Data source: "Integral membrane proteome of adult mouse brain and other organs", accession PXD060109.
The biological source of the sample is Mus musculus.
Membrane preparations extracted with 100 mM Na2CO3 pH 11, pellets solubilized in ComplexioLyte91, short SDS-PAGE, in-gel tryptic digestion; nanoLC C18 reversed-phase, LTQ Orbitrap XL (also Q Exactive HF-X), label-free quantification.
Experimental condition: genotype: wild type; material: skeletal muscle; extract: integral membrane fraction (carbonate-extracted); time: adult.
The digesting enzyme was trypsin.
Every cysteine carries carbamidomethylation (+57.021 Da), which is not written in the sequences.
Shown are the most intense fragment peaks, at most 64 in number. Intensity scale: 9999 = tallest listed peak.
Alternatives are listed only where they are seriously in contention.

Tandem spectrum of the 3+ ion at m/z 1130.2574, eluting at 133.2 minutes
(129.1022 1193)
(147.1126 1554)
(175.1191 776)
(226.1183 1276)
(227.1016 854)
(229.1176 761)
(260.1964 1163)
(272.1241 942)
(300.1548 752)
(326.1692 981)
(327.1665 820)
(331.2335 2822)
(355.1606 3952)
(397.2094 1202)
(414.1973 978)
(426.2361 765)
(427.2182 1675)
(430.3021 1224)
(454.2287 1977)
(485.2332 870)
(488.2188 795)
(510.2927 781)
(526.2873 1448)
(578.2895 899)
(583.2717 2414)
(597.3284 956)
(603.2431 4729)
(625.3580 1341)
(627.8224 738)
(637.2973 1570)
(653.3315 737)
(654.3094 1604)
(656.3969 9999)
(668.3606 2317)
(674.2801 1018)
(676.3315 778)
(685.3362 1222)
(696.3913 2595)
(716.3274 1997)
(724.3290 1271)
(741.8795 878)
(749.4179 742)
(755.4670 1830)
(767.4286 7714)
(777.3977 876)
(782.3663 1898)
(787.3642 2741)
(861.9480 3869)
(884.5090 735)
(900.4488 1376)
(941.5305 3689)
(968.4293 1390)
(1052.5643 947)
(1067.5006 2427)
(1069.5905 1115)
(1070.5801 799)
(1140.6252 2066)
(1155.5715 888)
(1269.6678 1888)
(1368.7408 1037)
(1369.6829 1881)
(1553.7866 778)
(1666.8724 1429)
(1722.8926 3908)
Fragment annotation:
- 147.11: y1 +K
- 260.20: y2 +L
- 331.23: y3 +A
- 430.30: y4 +V
- 656.40: y6 +PE
- 755.47: y7 +V
- 884.51: y8 +E
- 941.53: y9 +G
- 1069.59: y10 +Q
- 1140.63: y11 +A
- 1269.67: y12 +E
- 1368.74: y13 +V
- 1722.89: y17
- 861.95: y17++
- 526.29: b5
- 625.36: b6 +V
- 696.39: b7 +A
- 767.43: b8 +A
- 1155.57: b12
- 1553.79: b16
- 1666.87: b17 +L
- 129.10: y1-H2O
- 1052.56: y10-NH3
- 749.42: b8-H2O
- 226.12: int. PGA
- 227.10: int. PE
- 229.12: int. LD
- 272.12: int. GVD
- 300.15: int. DLA
- 326.17: int. EVP
- 327.17: int. AAPS
- 355.16: int. PGAE
- 397.21: int. PEVA
- 414.20: int. QGEV
- 427.22: int. PTLD
- 454.23: int. PGAEV
- 488.22: int. PSM(ox)GV
- 510.29: int. PEVAL
- 583.27: int. PGAEVE
- 597.33: int. PTLDVA
- 603.24: int. PSM(ox)GVD
Ranked matches:
1) VPTLDVAAPSM(ox)GVDLALPGAEVEAQGEVPEVALK	0.99
PTMs: oxidation on M11
Molecular formula: C149H246N36O51S
Monoisotopic mass: 3387.7483 Da
Precursor error: +0.6 ppm
Explained intensity: 73%
Bond coverage: 19 of 33
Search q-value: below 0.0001
Protein: Periaxin (Prx, O55103)
Position in protein: 323-356
Observed mass: 3387.750 Da